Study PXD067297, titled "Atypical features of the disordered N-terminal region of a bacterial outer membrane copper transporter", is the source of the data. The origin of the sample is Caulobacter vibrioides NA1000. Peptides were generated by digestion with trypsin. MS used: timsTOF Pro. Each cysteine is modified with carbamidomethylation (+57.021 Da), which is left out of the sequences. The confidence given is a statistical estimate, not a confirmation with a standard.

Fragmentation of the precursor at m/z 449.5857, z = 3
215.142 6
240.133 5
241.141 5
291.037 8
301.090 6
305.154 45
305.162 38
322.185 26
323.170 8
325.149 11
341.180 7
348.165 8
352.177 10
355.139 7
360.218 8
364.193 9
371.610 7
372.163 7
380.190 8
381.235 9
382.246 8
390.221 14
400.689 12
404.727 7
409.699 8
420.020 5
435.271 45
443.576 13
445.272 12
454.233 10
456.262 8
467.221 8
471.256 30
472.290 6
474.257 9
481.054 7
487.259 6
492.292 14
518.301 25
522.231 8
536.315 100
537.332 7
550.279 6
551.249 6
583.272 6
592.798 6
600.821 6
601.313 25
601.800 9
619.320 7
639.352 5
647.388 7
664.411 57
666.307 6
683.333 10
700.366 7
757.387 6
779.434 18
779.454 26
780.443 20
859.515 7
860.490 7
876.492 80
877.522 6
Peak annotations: 322.19 -> y2 +FR | 435.27 -> y3 +L | 536.32 -> y4 +T | 664.41 -> y5 +K | 779.43 -> y6 +D | 390.22 -> y6(2+) | 876.49 -> y7 +P | 471.26 -> b4 | 683.33 -> b6 +PD | 305.16 -> y2-NH3 | 518.30 -> y4-H2O | 647.39 -> y5-NH3 | 487.26 -> y8-H2O(2+) | 600.82 -> y10-H2O(2+) | 601.31 -> y10-NH3(2+) | 240.13 -> b2-NH3 | 454.23 -> b4-NH3 | 666.31 -> b6-NH3 | 443.58 -> prec-H2O(3+) | 341.18 -> internal PDK
First choice: KQVDPDKTLFR (confidence 0.99)
PTMs: none; Precursor error: -0.1 ppm; Explained intensity: 57%; Backbone bonds with an ion: 6 of 10; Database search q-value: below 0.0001; Organism: Caulobacter vibrioides; Residues the ladder does not order: K1-D4, F10-R11